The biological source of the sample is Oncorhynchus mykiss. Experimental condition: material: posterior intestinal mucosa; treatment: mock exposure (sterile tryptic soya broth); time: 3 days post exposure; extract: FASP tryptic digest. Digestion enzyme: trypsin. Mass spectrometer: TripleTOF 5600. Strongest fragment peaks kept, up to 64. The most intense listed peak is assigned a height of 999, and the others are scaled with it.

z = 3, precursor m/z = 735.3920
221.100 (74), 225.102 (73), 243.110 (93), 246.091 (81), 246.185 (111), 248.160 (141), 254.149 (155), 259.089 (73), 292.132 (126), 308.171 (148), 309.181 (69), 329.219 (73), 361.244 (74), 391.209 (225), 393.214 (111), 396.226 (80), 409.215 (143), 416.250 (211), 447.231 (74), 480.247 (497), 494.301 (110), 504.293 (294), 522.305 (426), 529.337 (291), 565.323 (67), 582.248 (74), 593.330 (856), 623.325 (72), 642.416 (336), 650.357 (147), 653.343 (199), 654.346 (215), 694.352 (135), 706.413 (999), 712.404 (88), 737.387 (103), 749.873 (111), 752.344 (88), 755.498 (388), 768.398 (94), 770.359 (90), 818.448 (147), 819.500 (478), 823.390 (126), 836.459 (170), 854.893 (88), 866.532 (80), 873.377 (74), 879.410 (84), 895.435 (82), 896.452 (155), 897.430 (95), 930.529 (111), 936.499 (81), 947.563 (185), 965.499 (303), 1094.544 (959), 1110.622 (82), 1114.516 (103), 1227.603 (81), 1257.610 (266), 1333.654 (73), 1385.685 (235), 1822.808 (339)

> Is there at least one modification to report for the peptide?
Yep: oxidation on M18.

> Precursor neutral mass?
2203.154 Da. Working: subtract the proton mass 1.00728 from the m/z, then multiply by 3.

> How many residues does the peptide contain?
Number of residues: 20.

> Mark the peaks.
| m/z | ion |
|---|---|
| 246.19 | y2 |
| 393.21 | y3 |
| 480.25 | y4 |
| 593.33 | y5 |
| 706.41 | y6 |
| 819.50 | y7 |
| 947.56 | y8 |
| 1110.62 | y9 |
| 650.36 | b7 |
| 737.39 | b8 |
| 836.46 | b9 |
| 965.50 | b10 |
| 1094.54 | b11 |
| 1257.61 | b12 |
| 1385.69 | b13 |
| 749.87 | b14^2+ |
| 329.22 | y3-CH4SO |
| 416.25 | y4-CH4SO |
| 642.42 | y6-CH4SO |
| 755.50 | y7-CH4SO |
| 930.53 | y8-NH3 |
| 254.15 | b3-H2O |
| 396.23 | b5-H2O |
| 818.45 | b9-H2O |
| 308.17 | int. AVH |

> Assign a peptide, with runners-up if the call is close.
GTLAAVHSVEEYQLLLSM[+15.9949]VK
Estimated confidence: very strong, 99%
Other candidates: -

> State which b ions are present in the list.
b7, b8, b9, b10, b11, b12, b13 and b14.

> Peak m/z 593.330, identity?
The ion y5 gives the peak at m/z 593.330; it corresponds to the last 5 residues (LSMVK), charge 1+.